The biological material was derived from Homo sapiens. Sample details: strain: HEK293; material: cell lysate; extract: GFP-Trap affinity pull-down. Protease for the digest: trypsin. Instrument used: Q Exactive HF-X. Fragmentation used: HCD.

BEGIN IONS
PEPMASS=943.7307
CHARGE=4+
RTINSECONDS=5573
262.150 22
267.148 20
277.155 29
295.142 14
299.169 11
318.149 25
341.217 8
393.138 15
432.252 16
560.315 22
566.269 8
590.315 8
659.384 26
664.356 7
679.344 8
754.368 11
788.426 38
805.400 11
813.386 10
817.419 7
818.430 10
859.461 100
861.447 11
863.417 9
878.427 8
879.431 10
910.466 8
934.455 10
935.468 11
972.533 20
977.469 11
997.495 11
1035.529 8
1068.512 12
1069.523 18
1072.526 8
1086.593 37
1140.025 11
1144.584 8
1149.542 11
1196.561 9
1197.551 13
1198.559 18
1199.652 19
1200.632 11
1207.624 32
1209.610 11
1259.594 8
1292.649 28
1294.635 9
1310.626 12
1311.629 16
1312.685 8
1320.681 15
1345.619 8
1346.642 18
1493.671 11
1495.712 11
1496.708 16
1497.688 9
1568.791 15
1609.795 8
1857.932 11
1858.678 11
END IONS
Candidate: FFTGSLAEVEKSNSQVVEEQSYLLNIAEVQAVSR
Confidence in the match: strong, 90%
Could also be: nothing close
PTMs: none
Chemical formula: C166H263N43O57
Error: -1.7 ppm
Intensity explained: 41%
Cleavages seen: 13 of 33
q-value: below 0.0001
Order not shown by the fragments: T3-K11, S12-Q15, V16-E18, E19-L23, A31-V32, S33-R34
Interpreted peaks:
262.150 → y2
267.148 → a2
295.142 → b2
299.169 → int. NIA
341.217 → int. LLN
432.252 → y4
560.315 → y5
659.384 → y6
788.426 → y7
813.386 → b15²⁺
859.461 → y8
910.466 → y16²⁺
934.455 → b9-H2O
972.533 → y9
1086.593 → y10
1140.025 → b21-H2O²⁺
1199.652 → y11
1209.610 → b11